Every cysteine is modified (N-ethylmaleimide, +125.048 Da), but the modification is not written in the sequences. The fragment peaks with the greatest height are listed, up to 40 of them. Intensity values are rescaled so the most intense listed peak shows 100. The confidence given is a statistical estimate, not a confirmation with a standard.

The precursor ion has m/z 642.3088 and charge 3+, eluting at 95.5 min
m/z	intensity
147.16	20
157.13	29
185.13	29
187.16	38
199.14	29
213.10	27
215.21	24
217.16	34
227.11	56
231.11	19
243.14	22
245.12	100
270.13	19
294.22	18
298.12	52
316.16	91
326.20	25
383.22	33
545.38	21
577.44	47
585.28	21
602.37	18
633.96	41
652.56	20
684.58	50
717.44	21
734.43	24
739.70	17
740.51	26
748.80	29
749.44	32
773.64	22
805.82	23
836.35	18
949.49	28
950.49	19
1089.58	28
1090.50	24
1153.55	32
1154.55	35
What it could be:
* [+42.0106]-SDALETLGFLNHYQM[+15.9949]K, probability 80%
Precursor neutral mass: 1923.905 Da
Identified fragments:
147.16	20	y1
157.13	29	?
185.13	29	?
187.16	38	?
199.14	29	?
213.10	27	?
215.21	24	b4^2
217.16	34	a2
227.11	56	b2-H2O
231.11	19	?
243.14	22	?
245.12	100	b2
270.13	19	?
294.22	18	y2
298.12	52	b3-H2O
316.16	91	b3
326.20	25	?
383.22	33	?
545.38	21	b10^2
577.44	47	y9^2
585.28	21	y4
602.37	18	b11^2
633.96	41	y10^2
652.56	20	?
684.58	50	y11^2
717.44	21	?
734.43	24	?
739.70	17	?
740.51	26	?
748.80	29	y12^2
749.44	32	?
773.64	22	?
805.82	23	y13^2
836.35	18	y6
949.49	28	y7
950.49	19	y7 isotope
1089.58	28	b10
1090.50	24	b10 isotope
1153.55	32	y9
1154.55	35	?

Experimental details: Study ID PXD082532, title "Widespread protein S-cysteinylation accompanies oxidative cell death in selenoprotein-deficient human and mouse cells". The study's record names Homo sapiens and Mus musculus. Sample details: extract: in-gel tryptic digest. Peptides were generated by digestion with trypsin. Measured on Orbitrap Fusion Lumos (HCD). Fragment masses are of low resolution, good to about 0.5 m/z.